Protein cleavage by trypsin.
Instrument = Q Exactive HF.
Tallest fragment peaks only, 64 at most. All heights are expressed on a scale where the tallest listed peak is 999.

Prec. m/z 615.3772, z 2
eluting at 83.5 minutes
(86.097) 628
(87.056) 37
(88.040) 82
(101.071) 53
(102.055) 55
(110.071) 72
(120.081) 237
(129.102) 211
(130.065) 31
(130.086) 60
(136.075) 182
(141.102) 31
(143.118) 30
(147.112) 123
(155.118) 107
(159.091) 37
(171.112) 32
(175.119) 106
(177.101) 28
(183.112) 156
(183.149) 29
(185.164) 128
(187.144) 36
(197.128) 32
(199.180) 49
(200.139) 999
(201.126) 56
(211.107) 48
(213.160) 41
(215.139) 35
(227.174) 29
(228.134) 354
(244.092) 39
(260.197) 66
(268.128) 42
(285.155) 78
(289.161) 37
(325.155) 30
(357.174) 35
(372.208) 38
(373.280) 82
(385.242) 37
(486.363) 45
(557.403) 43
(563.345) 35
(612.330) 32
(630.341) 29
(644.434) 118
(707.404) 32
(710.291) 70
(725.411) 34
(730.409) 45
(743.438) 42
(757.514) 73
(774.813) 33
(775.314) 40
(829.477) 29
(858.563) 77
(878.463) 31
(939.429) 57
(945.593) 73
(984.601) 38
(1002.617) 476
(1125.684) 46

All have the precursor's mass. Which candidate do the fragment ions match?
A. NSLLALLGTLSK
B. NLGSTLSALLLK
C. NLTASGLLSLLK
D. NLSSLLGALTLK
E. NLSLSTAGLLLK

The answer is B. Matched fragment ions of the b and y series: 1 for A, 12 for B, 5 for C, 4 for D and 6 for E.

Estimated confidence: high, 99%
What each peak is:
* 200.139 = a2
* 86.097 = imm. L/I
* 1002.617 = y10
* 228.134 = b2
* 129.102 = y1-H2O
* 147.112 = y1
* 644.434 = y6
* 373.280 = y3
* 285.155 = b3
* 858.563 = y8
* 757.514 = y7
* 945.593 = y9
* 260.197 = y2
* 130.086 = y1-NH3
* 199.180 = int. LL-CO
* 211.107 = b2-NH3
* 486.363 = y4
* 557.403 = y5
* 268.128 = b3-NH3
* 984.601 = y10-H2O
* 87.056 = a1
* 385.242 = int. LSAL
* 187.144 = int. TL-CO
* 215.139 = int. TL
* 171.112 = int. LG
* 197.128 = int. TL-H2O
* 143.118 = int. LG-CO
* 227.174 = int. LL